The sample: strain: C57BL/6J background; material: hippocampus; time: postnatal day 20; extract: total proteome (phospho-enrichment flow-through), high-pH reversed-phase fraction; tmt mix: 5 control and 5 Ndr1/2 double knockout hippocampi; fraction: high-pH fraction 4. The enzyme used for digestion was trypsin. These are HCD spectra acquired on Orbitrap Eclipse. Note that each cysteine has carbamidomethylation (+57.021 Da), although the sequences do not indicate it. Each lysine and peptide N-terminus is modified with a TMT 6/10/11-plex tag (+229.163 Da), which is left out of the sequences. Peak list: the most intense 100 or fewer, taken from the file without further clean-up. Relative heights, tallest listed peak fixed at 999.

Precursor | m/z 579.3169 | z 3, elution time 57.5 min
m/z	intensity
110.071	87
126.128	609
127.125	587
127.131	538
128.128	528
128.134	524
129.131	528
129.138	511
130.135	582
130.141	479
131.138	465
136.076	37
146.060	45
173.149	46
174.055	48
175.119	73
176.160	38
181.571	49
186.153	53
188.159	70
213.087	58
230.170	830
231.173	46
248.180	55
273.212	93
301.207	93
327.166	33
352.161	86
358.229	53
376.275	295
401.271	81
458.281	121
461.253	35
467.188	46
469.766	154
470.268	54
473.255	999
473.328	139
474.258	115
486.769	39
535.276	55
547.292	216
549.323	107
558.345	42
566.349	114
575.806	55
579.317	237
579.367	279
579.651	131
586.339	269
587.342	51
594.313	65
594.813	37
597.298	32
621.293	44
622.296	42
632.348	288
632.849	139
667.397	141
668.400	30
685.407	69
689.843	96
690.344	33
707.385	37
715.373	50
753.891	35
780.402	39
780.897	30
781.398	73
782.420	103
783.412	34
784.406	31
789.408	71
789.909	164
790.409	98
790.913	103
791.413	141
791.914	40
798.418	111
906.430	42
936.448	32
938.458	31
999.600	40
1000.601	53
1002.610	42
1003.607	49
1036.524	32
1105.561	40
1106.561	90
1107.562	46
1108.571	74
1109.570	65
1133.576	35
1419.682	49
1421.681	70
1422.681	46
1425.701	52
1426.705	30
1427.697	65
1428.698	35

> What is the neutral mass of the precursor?
Result 1734.929 Da; calc: (m/z − 1.00728) × 3.

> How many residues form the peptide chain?
11 residues in total.

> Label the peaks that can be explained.
y1: 376.275
y2: 566.349
y3: 667.397
y4: 782.420
y5^2: 469.766
y7^2: 575.806
y8^2: 632.348
b1: 301.207
b2: 358.229
b3: 473.255
b4: 586.339
b6: 798.418
b8^2: 535.276
y2-17: 549.323
y5-17^2: 461.253
y6-17: 1036.524
y7-17: 1133.576
b6-18: 780.402
a1: 273.212
a4: 558.345
prec^3: 579.317
internal PD: 213.087
cleaved tag: 230.170
tag reporter: 126.128
tag reporter: 127.125
tag reporter: 127.131
tag reporter: 128.128
tag reporter: 128.134
tag reporter: 129.131
tag reporter: 129.138
tag reporter: 130.135
tag reporter: 130.141
tag reporter: 131.138
cleaved tag isotope: 231.173
y5^2 isotope: 470.268
b3 isotope: 474.258
prec^3 isotope: 579.651
b4 isotope: 587.342
y8^2 isotope: 632.849
y3 isotope: 668.400

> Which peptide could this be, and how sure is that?
AGDLPDRDTW(kyn)K, very likely, 90%